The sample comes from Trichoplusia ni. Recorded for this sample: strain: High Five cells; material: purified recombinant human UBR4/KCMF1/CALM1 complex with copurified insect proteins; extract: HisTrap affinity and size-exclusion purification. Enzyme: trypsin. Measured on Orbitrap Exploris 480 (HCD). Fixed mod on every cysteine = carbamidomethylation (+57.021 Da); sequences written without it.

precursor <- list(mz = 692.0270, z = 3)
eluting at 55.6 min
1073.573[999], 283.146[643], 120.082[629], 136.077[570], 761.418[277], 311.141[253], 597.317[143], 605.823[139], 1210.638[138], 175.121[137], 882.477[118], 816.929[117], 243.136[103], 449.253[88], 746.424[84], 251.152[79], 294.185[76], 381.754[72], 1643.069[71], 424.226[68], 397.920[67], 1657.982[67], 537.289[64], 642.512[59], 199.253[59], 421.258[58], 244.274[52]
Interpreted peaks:
m/z 120.082: immonium F
m/z 136.077: immonium Y
m/z 175.121: y1
m/z 243.136: y4-NH3^2
m/z 251.152: int. IH
m/z 283.146: a2
m/z 311.141: b2
m/z 424.226: b3
m/z 449.253: int. PTIH
m/z 537.289: y9^2
m/z 597.317: y10-NH3^2
m/z 605.823: y10^2
m/z 746.424: y6
m/z 761.418: y13^2
m/z 816.929: y14-H2O^2
m/z 882.477: y15^2
m/z 1073.573: y9
m/z 1210.638: y10
Top candidate: FYLEPTIHPTEIMVIDR (0.90)
Modifications: none | Molecular formula: C96H148N22O27S | Precursor error: -0.6 ppm | Explained intensity: 89% | Cleavages seen: 7 of 16 | Precursor neutral mass: 2073.059 Da | Residues whose order the peaks leave open: F1-Y2, P5-I7, P9-E11, I12-D16